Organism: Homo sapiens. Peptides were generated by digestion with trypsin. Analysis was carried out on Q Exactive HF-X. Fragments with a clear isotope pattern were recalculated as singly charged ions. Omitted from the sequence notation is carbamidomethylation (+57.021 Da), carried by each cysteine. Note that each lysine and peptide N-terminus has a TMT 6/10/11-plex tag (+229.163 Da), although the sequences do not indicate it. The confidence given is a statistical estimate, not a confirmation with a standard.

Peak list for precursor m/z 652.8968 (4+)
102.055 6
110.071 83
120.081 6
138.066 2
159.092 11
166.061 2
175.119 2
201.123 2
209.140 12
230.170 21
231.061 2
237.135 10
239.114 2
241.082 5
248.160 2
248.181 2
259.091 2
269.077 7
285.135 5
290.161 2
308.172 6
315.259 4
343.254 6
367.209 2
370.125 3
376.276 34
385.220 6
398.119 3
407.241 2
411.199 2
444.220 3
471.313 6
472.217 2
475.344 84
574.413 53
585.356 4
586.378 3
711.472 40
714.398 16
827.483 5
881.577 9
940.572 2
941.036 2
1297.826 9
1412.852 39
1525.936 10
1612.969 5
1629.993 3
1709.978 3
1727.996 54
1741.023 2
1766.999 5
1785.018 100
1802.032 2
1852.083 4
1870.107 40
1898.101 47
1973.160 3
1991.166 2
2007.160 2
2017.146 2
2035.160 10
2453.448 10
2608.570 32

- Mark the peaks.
  y_1+ +K	376.276
y_2+ +V	475.344
y_3+ +V	574.413
y_4+ +H	711.472
y_6+ +GI	881.577
b_1+ +L	343.254
b_2+ +Q	471.313
b_3+ +N	585.356
b_4+ +E	714.398
b_5+ +I	827.483
b_6+ +L	940.572
b_7+ +K	1297.826
b_8+ +D	1412.852
b_9+ +L	1525.936
b_10+ +S	1612.969
b_11+ +D	1727.996
b_12+ +G	1785.018
b_13+ +I	1898.101
b_14+ +H	2035.160
b_11-H2O+	1709.978
b_12-H2O+	1766.999
b_13-NH3++	941.036
b_14-H2O+	2017.146
a_1+	315.259
a_13+	1870.107
a_14+	2007.160
parent+	2608.570
int LS	201.123
int HV-CO	209.140
int HV	237.135
int GIH	308.172
int GIHV	407.241
int LKD	586.378
E immonium	102.055
H immonium	110.071
whole tag	230.170

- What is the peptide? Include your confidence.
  {"LQNEILKDLSDGIHVVK": "firm, 99%"}

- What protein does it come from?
  Cytoskeleton-associated protein 4 (CKAP4, Q07065), residues 207 to 223.